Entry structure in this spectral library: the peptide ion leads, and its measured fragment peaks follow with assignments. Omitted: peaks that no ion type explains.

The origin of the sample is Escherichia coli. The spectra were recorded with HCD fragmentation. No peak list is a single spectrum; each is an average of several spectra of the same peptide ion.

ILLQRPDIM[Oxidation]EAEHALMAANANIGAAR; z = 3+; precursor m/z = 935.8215
101.071;14% imm. Q,
102.055;9% imm. E,
110.071;100% imm. H,
171.114;12% internal-IG,
175.119;61% y1,
199.180;24% a2,
201.125;14% internal-DI-CO,
209.105;12% internal-HA,
227.175;22% b2,
228.135;10% internal-NI,
229.119;12% internal-DI,
246.157;11% y2,
267.110;10% internal-EH,
374.218;9% y4,
624.423;12% b5,
781.906;13% b13++,
786.417;19% y8,
817.424;16% b14++,
836.508;15% b7,
857.462;26% y9,
928.497;45% y10,
1059.537;53% y11,
1172.620;46% y12,
1243.661;40% y13,
1296.707;10% b11,
1361.739;35% b12-CH4SO,
1380.725;10% y14,
1397.758;9% a12,
1425.743;28% b12,
1426.765;12% b12 13C
Confidence: 99%

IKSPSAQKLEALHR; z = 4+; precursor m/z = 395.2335
110.072;38% imm. H,
175.120;40% y1,
242.188;13% b2,
312.180;39% y2,
417.241;61% y11+++,
425.264;21% y3,
433.767;16% y7++,
446.252;15% y12+++,
488.790;13% y8-H2O++,
488.951;11% y13+++,
489.286;28% y8-NH3++,
496.302;40% y4,
533.315;22% y9++,
576.832;65% y10++,
625.351;100% y5,
668.873;20% y12++,
738.430;44% y6,
866.524;18% y7
Confidence: 99%

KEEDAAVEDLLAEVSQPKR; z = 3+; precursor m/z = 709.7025
101.071;31% imm. Q,
102.055;43% imm. E,
175.119;100% y1,
240.134;17% b2-H2O,
258.108;74% internal-DAA,
258.144;20% b2,
371.190;26% internal-AAVE,
400.268;35% y3,
615.358;42% y5,
644.290;24% b6,
714.426;32% y6,
743.358;23% b7,
843.472;40% y7,
844.462;18% y7 13C,
914.507;68% y8,
987.424;51% b9,
1027.590;20% y9,
1100.515;27% b10
Confidence: 99%